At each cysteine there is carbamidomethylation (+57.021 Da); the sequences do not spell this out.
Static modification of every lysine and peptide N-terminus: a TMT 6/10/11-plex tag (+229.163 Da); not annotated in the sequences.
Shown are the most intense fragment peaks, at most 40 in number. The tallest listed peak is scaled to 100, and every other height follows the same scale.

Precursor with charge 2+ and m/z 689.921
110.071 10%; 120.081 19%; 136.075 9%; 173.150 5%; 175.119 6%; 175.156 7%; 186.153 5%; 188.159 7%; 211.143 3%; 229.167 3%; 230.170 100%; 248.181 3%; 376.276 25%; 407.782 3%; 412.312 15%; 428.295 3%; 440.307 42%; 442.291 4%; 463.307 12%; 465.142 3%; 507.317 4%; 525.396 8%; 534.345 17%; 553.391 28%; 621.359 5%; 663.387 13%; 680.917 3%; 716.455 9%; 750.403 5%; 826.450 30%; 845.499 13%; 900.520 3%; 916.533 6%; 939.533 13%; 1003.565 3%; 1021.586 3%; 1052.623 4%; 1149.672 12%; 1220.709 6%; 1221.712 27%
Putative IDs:
* PLIYEASK (99%)
Modifications: only the fixed ones
Elemental formula: C59[13C]8H109N11[15N]2O17
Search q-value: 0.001
Observed mass: 1377.827 Da
Stretches of unproven order: none
Ions assigned: whole tag = 230.170; b2 = 440.307; y5 = 826.450; b3 = 553.391; y1 = 376.276; y3 = 534.345; a2 = 412.312; y4 = 663.387; y6 = 939.533; b5 = 845.499; y2 = 463.307; imm(Y) = 136.075; b4 = 716.455; a3 = 525.396; b6 = 916.533; y7 = 1052.623; b7 = 1003.565; parent-H2O²⁺ = 680.917

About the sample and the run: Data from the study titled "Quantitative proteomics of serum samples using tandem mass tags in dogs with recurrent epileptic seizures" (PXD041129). Species of origin: Canis lupus. Serum proteomes of dogs were compared across four groups: healthy controls, idiopathic epilepsy with antiepileptic medication, idiopathic epilepsy without medication, and structural epilepsy. Samples were labeled with TMT six-plex and pooled with an internal standard. The sample: material: serum. The protease used was trypsin. Mass spectrometer used: Q Exactive.